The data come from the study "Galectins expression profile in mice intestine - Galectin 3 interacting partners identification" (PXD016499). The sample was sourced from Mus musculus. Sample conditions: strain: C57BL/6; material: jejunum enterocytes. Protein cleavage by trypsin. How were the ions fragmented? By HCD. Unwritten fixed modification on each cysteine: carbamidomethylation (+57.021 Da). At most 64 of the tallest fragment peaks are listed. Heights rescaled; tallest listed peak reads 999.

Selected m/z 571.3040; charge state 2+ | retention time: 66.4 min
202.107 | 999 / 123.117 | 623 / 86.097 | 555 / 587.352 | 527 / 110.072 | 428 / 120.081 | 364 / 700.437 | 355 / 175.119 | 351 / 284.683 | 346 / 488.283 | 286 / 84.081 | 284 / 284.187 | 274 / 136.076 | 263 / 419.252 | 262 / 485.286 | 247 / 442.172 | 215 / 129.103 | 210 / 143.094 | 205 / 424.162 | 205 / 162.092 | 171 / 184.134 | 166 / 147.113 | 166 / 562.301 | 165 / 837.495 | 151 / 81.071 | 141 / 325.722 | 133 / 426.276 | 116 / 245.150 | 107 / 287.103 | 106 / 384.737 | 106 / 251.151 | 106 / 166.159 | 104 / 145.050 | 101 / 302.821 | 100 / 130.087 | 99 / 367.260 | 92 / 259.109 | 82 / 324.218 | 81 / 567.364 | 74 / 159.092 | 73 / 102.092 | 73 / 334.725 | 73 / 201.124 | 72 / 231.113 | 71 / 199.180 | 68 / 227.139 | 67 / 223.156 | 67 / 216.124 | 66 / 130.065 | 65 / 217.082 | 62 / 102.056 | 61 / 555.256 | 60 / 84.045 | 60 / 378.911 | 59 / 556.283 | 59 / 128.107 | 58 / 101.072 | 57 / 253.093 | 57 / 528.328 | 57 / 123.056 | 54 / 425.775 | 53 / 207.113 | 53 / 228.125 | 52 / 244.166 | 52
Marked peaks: 175.119 y1 +R | 488.283 y4 +AIE | 587.352 y5 +V | 700.437 y6 +L | 837.495 y7 +H | 419.252 y7(2+) | 442.172 b3 +[+42.0106]-FDH | 555.256 b4 +L | 287.103 b2-18 | 424.162 b3-18 | 162.092 a1 | 562.301 precursor-18(2+) | 84.045 imm(E-18) | 86.097 imm(L/I) | 102.056 imm(E) | 110.072 imm(H) | 120.081 imm(F)
Peptide call: [+42.0106]-FDHLVAIER
Confidence: possible, 55%